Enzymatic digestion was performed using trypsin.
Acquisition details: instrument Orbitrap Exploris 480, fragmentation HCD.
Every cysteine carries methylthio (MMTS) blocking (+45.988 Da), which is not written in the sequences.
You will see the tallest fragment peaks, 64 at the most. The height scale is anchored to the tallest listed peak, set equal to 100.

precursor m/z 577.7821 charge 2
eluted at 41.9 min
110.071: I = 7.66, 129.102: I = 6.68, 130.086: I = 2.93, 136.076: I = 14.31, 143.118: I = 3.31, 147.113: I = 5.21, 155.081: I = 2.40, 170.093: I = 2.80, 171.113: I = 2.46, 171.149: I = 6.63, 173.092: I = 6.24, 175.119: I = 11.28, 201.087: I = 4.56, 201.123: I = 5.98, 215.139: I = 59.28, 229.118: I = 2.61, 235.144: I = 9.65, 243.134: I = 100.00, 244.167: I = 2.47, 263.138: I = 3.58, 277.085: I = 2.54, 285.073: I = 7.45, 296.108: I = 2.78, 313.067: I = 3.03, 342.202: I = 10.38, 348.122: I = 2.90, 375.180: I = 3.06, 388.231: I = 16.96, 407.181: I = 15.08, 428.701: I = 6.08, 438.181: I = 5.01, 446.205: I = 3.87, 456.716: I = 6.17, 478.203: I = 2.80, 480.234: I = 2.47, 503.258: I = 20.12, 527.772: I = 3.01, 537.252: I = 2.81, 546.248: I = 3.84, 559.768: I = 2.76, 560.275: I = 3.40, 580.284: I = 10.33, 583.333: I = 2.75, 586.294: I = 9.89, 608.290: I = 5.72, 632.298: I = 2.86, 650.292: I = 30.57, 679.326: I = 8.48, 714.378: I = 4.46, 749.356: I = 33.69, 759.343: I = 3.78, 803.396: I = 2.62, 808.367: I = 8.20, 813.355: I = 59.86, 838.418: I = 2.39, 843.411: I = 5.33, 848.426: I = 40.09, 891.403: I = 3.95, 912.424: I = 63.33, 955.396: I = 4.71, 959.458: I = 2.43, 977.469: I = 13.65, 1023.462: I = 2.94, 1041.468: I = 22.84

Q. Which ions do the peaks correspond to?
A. {"Imm-Y": 136.076, "y(1)": 175.119, "EV-CO internal": 201.123, "a(2)": 215.139, "EV internal": 229.118, "VY-CO internal": 235.144, "b(2)": 243.134, "VY internal": 263.138, "b(3)": 342.202, "y(7)-CH4SO 2+": 375.180, "y(4)": 388.231, "y(7) 2+": 407.181, "y(8) 2+": 456.716, "y(5)": 503.258, "y(6)-CH4SO": 586.294, "y(6)": 650.292, "y(7)-CH4SO": 749.356, "y(7)": 813.355, "y(8)-CH4SO": 848.426, "y(8)": 912.424, "y(9)-CH4SO": 977.469, "y(9)-H2O": 1023.462, "y(9)": 1041.468}

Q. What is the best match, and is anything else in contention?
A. IEVYM[Oxidation]DGGVR
Confidence: very high, 99%
Close rivals: none
Likely also present: AEM[Oxidation]EAAVAACK (2+), giving y(1) 147.113, b(2) 201.087, y(2) 296.108, b(3) 348.122, y(4) 438.181, y(5) 537.252, y(6) 608.290, y(7) 679.326, y(8) 808.367